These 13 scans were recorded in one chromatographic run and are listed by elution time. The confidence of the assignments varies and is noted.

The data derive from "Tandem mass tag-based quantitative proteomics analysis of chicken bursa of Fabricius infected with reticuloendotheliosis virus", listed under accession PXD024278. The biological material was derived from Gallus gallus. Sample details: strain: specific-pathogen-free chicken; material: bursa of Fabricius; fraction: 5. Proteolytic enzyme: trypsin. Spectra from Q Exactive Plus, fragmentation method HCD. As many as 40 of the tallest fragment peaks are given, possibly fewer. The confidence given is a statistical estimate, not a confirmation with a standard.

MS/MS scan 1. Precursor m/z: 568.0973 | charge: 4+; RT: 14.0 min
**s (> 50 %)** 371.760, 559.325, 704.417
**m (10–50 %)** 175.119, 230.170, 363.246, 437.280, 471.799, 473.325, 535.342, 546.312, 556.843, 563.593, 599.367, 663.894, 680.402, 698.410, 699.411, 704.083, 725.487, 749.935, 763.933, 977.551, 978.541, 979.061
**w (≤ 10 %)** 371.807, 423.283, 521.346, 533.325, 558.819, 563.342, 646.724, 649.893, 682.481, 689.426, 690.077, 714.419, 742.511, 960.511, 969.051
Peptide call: [+229.1629]-TANK[+229.1629]PVQEAEPLK[+229.1629]R at M+1
Confidence: very high
Measured neutral mass: 2268.360 Da (M+1 peak)
Marked peaks: 175.12 y1; 742.51 y4; 371.76 y4^2+; 471.80 y6^2+; 698.41 y10^2+; 646.72 y13^3+; 437.28 b4^2+; 535.34 b6^2+; 599.37 b7^2+; 663.89 b8^2+; 699.41 b9^2+; 763.93 b10^2+; 725.49 y4-NH3; 363.25 y4-NH3^2+; 563.34 p-H2O^4+; 563.59 p-NH3^4+; 230.17 intact tag

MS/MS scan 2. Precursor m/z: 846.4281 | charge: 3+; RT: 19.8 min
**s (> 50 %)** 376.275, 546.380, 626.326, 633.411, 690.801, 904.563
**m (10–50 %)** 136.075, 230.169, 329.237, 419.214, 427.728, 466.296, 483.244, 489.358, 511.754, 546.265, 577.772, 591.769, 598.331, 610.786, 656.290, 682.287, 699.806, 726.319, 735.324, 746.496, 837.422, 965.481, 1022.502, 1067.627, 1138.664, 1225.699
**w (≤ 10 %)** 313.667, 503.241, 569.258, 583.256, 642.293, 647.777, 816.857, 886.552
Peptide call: [+229.1629]-VHC[+57.0215]PNQGC[+57.0215]ESAYGTLSGLK[+229.1629] at M+1
Confidence: very high
Measured neutral mass: 2536.262 Da (M+1 peak)
Marked peaks: 376.28 y1; 489.36 y2; 546.38 y3; 633.41 y4; 746.50 y5; 904.56 y7; 1067.63 y8; 1138.66 y9; 1225.70 y10; 329.24 b1; 466.30 b2; 626.33 b3; 313.67 b3^2+; 837.42 b5; 419.21 b5^2+; 965.48 b6; 483.24 b6^2+; 1022.50 b7; 511.75 b7^2+; 591.77 b8^2+; 656.29 b9^2+; 699.81 b10^2+; 735.32 b11^2+; 816.86 b12^2+; 886.55 y7-H2O; 503.24 b7-NH3^2+; 583.26 b8-NH3^2+; 647.78 b9-NH3^2+; 690.80 b10-H2O^2+; 726.32 b11-H2O^2+; 598.33 a3; 136.08 imm. Y; 230.17 intact tag

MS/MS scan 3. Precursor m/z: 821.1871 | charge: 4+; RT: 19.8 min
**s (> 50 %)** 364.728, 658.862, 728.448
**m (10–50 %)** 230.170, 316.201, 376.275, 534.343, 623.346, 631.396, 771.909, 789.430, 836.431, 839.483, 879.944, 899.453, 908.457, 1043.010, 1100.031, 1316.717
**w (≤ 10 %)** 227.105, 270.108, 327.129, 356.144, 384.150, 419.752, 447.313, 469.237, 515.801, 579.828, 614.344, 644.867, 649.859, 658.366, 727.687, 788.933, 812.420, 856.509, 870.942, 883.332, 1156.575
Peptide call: [+229.1629]-GK[+229.1629]AEGEQSAPEESGPGDGGLLQPPSAK[+229.1629] at M+1
Confidence: very high
Measured neutral mass: 3280.719 Da (M+1 peak)
Marked peaks: 376.28 y1; 447.31 y2; 534.34 y3; 631.40 y4; 316.20 y4^2+; 728.45 y5; 364.73 y5^2+; 856.51 y6; 515.80 b6^2+; 579.83 b7^2+; 623.35 b8^2+; 1316.72 b9; 658.86 b9^2+; 771.91 b11^2+; 836.43 b12^2+; 879.94 b13^2+; 908.46 b14^2+; 1043.01 b17^2+; 1100.03 b19^2+; 1156.58 b20^2+; 839.48 y6-NH3; 419.75 y6-H2O^2+; 614.34 b8-H2O^2+; 649.86 b9-H2O^2+; 870.94 b13-H2O^2+; 899.45 b14-H2O^2+; 270.11 internal-PGD; 327.13 internal-GPGD; 356.14 internal-PEE; 384.15 internal-PGDGG; 230.17 intact tag

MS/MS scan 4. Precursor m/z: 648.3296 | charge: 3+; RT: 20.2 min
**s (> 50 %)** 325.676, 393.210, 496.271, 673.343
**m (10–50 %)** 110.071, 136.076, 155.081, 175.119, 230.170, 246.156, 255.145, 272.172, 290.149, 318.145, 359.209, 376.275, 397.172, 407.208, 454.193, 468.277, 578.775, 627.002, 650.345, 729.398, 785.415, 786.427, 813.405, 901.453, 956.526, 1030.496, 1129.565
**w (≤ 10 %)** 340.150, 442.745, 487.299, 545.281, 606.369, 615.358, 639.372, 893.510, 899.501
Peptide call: [+229.1629]-EHPGYVEDLGAC[+57.0215]IPR at M+1
Confidence: very high
Measured neutral mass: 1941.967 Da (M+1 peak)
Marked peaks: 175.12 y1; 272.17 y2; 545.28 y4; 673.34 y6; 786.43 y7; 901.45 y8; 1030.50 y9; 1129.57 y10; 359.21 b1; 496.27 b2; 650.35 b4; 325.68 b4^2+; 813.41 b5; 407.21 b5^2+; 578.78 b8^2+; 255.15 y2-NH3; 468.28 a2; 785.42 a5; 155.08 internal-PG; 318.15 internal-PGY; 110.07 imm. H; 136.08 imm. Y; 230.17 intact tag

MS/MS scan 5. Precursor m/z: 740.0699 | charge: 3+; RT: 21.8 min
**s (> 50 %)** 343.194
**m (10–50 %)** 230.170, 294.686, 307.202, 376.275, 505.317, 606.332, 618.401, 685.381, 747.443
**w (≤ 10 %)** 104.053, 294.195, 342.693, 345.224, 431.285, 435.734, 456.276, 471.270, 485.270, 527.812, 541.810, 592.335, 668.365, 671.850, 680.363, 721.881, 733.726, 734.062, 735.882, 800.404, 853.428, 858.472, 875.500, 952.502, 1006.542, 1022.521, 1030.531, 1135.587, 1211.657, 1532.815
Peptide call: [+229.1629]-SRPN[+0.9840]GQVLEMQELEK[+229.1629] at M+1
Confidence: high
Measured neutral mass: 2217.188 Da (M+1 peak)
Marked peaks: 376.28 y1; 505.32 y2; 618.40 y3; 747.44 y4; 875.50 y5; 1006.54 y6; 1135.59 y7; 1532.82 y11; 685.38 b4; 343.19 b4^2+; 435.73 b6^2+; 485.27 b7^2+; 541.81 b8^2+; 1211.66 b9; 606.33 b9^2+; 671.85 b10^2+; 735.88 b11^2+; 800.40 b12^2+; 858.47 y5-NH3; 456.28 b2-NH3; 853.43 b6-NH3; 952.50 b7-NH3; 733.73 p-H2O^3+; 734.06 p-NH3^3+; 104.05 imm. M; 230.17 intact tag

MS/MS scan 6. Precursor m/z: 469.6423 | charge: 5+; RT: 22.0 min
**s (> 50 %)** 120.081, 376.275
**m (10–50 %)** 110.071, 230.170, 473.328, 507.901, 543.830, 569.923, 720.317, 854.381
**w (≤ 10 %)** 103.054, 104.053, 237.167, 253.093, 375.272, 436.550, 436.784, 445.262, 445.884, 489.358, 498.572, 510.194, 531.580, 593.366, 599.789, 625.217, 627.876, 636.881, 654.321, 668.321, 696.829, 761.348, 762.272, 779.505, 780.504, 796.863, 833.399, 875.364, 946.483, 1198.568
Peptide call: [+229.1629]-TNC[+57.0215]DLLHDHGEADFLK[+229.1629] at M+1
Confidence: very high
Measured neutral mass: 2343.175 Da (M+1 peak)
Marked peaks: 376.28 y1; 489.36 y2; 445.26 b2; 720.32 b4; 833.40 b5; 946.48 b6; 1198.57 b8; 599.79 b8^2+; 668.32 b9^2+; 445.88 b9^3+; 696.83 b10^2+; 761.35 b11^2+; 507.90 b11^3+; 796.86 b12^2+; 531.58 b12^3+; 854.38 b13^2+; 569.92 b13^3+; 253.09 internal-HD; 110.07 imm. H; 120.08 imm. F; 230.17 intact tag

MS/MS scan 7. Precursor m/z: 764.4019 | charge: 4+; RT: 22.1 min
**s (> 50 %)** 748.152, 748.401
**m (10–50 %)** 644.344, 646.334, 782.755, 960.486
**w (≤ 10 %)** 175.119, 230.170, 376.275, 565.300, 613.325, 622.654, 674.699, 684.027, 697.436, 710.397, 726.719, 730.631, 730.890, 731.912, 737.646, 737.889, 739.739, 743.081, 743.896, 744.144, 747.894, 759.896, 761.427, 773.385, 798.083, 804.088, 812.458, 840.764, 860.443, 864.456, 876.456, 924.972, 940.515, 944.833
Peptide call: [+229.1629]-EVADEVTRPRPAGEEALQDVQVM[+15.9949]LR at M+1
Confidence: moderate
Measured neutral mass: 3053.578 Da (M+1 peak)
Marked peaks: 175.12 y1; 761.43 y6; 876.46 y7; 804.09 y21^3+; 644.34 b4; 773.39 b5; 565.30 b8^2+; 622.65 b15^3+; 646.33 b16^3+; 684.03 b17^3+; 726.72 b18^3+; 798.08 b20^3+; 840.76 b21^3+; 960.49 b24^3+; 697.44 y6-CH4SO; 812.46 y7-CH4SO; 940.52 y8-CH4SO; 860.44 b14-NH3^2+; 924.97 b15-NH3^2+; 748.15 p-CH4SO^4+; 759.90 p-NH3^4+; 230.17 intact tag; 748.40 p-CH4SO^4+ 13C

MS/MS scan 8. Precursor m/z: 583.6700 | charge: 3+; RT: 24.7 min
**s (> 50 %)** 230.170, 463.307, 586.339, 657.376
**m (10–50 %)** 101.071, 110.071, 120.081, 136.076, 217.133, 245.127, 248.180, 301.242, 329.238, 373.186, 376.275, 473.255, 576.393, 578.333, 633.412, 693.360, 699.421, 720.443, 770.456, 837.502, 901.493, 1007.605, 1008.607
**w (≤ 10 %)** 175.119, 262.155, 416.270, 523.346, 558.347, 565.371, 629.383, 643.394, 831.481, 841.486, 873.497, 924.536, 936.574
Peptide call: [+229.1629]-DQILAATIDN[+0.9840]SK[+229.1629] at M+1
Confidence: high
Measured neutral mass: 1747.988 Da (M+1 peak)
Marked peaks: 376.28 y1; 463.31 y2; 578.33 y3; 693.36 y4; 473.26 b2; 586.34 b3; 699.42 b4; 770.46 b5; 924.54 b7-H2O; 558.35 a3; 101.07 imm. Q; 230.17 intact tag

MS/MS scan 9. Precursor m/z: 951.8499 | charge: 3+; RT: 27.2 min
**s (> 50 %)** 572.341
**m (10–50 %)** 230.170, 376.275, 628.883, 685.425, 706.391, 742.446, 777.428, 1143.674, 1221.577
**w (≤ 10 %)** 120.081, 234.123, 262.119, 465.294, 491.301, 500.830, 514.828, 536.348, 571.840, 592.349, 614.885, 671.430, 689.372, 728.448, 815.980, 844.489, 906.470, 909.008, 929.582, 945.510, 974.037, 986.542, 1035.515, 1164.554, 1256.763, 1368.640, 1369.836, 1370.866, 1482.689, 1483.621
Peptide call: [+229.1629]-EK[+229.1629]VNVDIINFGEEEANTDK[+229.1629] at M+2
Confidence: very high
Measured neutral mass: 2852.528 Da (M+2 peak)
Marked peaks: 376.28 y1; 491.30 y2; 592.35 y3; 706.39 y4; 777.43 y5; 906.47 y6; 1035.52 y7; 1164.55 y8; 1221.58 y9; 1368.64 y10; 1482.69 y11; 929.58 b4; 465.29 b4^2+; 514.83 b5^2+; 1143.67 b6; 572.34 b6^2+; 1256.76 b7; 628.88 b7^2+; 1369.84 b8; 685.43 b8^2+; 742.45 b9^2+; 815.98 b10^2+; 844.49 b11^2+; 909.01 b12^2+; 945.51 p-NH3^3+; 234.12 internal-NF-CO; 262.12 internal-NF; 120.08 imm. F; 230.17 intact tag

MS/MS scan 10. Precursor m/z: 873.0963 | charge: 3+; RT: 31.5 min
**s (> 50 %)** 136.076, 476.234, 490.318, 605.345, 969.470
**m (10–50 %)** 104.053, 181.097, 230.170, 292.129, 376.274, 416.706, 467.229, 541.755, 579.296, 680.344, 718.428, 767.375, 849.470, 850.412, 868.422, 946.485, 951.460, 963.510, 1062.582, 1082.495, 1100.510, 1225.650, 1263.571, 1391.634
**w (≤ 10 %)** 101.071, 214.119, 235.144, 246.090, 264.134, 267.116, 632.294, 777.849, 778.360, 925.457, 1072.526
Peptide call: [+229.1629]-FSDTSTTMYQYVNMIDNK[+229.1629] at M+1
Confidence: very high
Measured neutral mass: 2616.267 Da (M+1 peak)
Marked peaks: 376.27 y1; 490.32 y2; 605.35 y3; 718.43 y4; 849.47 y5; 963.51 y6; 1062.58 y7; 1225.65 y8; 925.46 y13^2+; 579.30 b3; 680.34 b4; 767.38 b5; 868.42 b6; 969.47 b7; 1100.51 b8; 1263.57 b9; 1391.63 b10; 946.49 y6-NH3; 850.41 b6-H2O; 951.46 b7-H2O; 1082.50 b8-H2O; 214.12 internal-VN; 246.09 internal-NM; 264.13 internal-YQ-CO; 292.13 internal-YQ; 101.07 imm. Q; 104.05 imm. M; 136.08 imm. Y; 230.17 intact tag

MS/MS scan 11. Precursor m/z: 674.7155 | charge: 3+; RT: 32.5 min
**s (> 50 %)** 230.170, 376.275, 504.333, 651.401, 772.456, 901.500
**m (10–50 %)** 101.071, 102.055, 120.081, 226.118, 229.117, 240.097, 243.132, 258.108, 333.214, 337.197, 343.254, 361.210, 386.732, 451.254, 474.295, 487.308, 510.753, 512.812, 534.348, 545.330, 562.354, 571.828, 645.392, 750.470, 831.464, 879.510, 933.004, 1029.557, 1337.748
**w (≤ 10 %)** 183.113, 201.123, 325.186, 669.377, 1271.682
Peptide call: [+229.1629]-MPQVPTDLLLETGK[+229.1629] and a sodium ion in place of a proton (+21.982 Da), position not fixed by the fragments
Confidence: low
Measured neutral mass: 2021.125 Da
Marked peaks: 376.28 y1; 534.35 y3; 512.81 y7^2+; 669.38 y10^2+; 831.46 y13^2+; 361.21 b1; 333.21 a1; 101.07 imm. Q; 230.17 intact tag

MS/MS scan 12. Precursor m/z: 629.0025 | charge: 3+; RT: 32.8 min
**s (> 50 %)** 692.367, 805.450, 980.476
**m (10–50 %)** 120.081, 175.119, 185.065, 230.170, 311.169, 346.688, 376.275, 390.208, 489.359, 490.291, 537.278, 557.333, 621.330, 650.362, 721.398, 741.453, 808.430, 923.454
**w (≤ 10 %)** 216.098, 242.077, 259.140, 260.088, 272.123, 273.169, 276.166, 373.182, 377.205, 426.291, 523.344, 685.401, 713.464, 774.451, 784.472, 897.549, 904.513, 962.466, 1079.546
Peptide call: [+229.1629]-M[+15.9949]LMALVGDSALFNTR at M+1
Confidence: very high
Measured neutral mass: 1883.986 Da (M+1 peak)
Marked peaks: 175.12 y1; 276.17 y2; 390.21 y3; 537.28 y4; 650.36 y5; 721.40 y6; 808.43 y7; 923.45 y8; 980.48 y9; 1079.55 y10; 377.21 b1; 490.29 b2; 621.33 b3; 692.37 b4; 805.45 b5; 904.51 b6; 259.14 y2-NH3; 373.18 y3-NH3; 962.47 y9-H2O; 426.29 b2-CH4SO; 557.33 b3-CH4SO; 741.45 b5-CH4SO; 216.10 internal-NT; 242.08 internal-GDS-H2O; 260.09 internal-GDS; 272.12 internal-VGD; 120.08 imm. F; 230.17 intact tag

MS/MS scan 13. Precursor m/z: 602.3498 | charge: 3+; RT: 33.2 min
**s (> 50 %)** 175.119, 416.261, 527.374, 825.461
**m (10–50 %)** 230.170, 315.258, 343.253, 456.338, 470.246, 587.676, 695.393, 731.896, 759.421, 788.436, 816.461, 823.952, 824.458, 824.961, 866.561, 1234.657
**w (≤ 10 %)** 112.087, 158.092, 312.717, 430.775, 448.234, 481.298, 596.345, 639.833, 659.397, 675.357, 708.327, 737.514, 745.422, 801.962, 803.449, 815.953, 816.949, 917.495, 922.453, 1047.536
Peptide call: [+229.1629]-LLAPIETLTADQIR plus a sodium ion in place of a proton (+21.982 Da), site not determined
Confidence: high
Measured neutral mass: 1804.028 Da
Marked peaks: 175.12 y1; 416.26 y3; 816.46 y7; 917.50 y8; 639.83 y11^2+; 675.36 y12^2+; 731.90 y13^2+; 343.25 b1; 456.34 b2; 527.37 b3; 737.51 b5; 158.09 y1-NH3; 315.26 a1; 596.35 p-H2O^3+; 112.09 imm. R-NH3; 230.17 intact tag